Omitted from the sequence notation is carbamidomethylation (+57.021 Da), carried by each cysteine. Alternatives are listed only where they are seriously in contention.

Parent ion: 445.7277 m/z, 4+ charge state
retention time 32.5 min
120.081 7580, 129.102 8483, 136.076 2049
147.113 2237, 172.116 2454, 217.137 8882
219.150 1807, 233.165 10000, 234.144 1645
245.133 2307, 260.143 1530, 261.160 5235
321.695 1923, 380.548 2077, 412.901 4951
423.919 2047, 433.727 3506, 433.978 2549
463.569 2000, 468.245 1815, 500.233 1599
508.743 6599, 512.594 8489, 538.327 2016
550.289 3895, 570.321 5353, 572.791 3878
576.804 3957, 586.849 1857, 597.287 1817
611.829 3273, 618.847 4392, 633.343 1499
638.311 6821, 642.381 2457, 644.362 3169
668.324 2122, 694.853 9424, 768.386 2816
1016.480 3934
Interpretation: MLFLMKPNHAEYASK - 0.99
Mods: none; Chemical formula: C81H126N20O21S2; Bond coverage: 11 of 14; Stretches of unproven order: P7-H9, Y12-A13
Fragment annotation: {"imm F": 120.08, "y1-H2O": 129.10, "imm Y": 136.08, "y1": 147.11, "a2": 217.14, "internal LF-CO": 233.17, "y2": 234.14, "b2": 245.13, "internal MK": 260.14, "internal LF": 261.16, "y12^3": 463.57, "y4": 468.25, "y9-NH3^2": 500.23, "y9^2": 508.74, "y13^3": 512.59, "y14^3": 550.29, "y10^2": 572.79, "y5": 597.29, "y11^2": 638.31, "y6": 668.32, "y12^2": 694.85, "y13^2": 768.39, "y9": 1016.48}

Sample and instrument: Experimental condition: run type: standard. Fragmentation: HCD. No biological sample was used; the peptides were synthesised.